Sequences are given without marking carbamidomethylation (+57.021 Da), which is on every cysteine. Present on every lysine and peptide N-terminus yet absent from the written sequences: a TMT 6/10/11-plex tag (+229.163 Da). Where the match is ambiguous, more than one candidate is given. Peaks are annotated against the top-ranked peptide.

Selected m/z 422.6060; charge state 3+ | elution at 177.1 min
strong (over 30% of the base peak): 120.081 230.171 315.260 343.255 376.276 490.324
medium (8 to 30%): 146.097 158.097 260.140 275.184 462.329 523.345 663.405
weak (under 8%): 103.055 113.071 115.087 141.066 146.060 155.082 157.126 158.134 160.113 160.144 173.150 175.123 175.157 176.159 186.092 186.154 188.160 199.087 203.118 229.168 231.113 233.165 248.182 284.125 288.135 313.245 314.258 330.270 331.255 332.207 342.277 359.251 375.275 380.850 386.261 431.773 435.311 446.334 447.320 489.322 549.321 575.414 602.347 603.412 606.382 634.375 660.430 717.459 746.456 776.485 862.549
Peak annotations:
113.071  internal GT[Dehydrated]-28
120.081  immonium F
141.066  internal GT[Dehydrated]
203.118  internal T[Dehydrated]F-28
230.171  intact tag
231.113  internal T[Dehydrated]F
288.135  internal GT[Dehydrated]F
315.260  a1
332.207  y4^2+
343.255  b1
359.251  y1-17
376.276  y1
462.329  a2
490.324  b2
523.345  y2
575.414  a3
603.412  b3
606.382  y3
660.430  b4
663.405  y4
776.485  y5
Leading candidate: IFIGT[Dehydrated]FK, probability 90%
Mods: dehydration on T5; Molecular formula: C58[13C]8H102N10[15N]2O12; Calculated monoisotopic mass: 1264.7949 Da; Precursor mass error: +1.0 ppm; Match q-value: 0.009; Observed mass: 1264.796 Da; Order taken from the database: none

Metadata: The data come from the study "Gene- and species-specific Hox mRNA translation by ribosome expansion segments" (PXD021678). The biological material was derived from Mus musculus. The study asks how a stem-loop in the 5' UTR of mouse Hoxa9 mRNA recruits ribosomes through rRNA expansion segment ES9S. RNA-protein complexes were pulled down with 4xS1m-aptamer fusion RNAs (Hoxa9 elements P3 and P4 in C3H/10T1/2 cell lysate; Hoxa9 IRES180 and an unrelated viral IRES in E11.5 embryo lysate) against an aptamer-only control, and quantified by TMT 6plex. Sample details: strain: C3H/10T1/2; material: cell lysate; extract: 4xS1m aptamer RNA pulldown, RNase A eluate. The enzyme used for digestion was trypsin. Instrument and fragmentation method: LTQ Orbitrap Elite, HCD.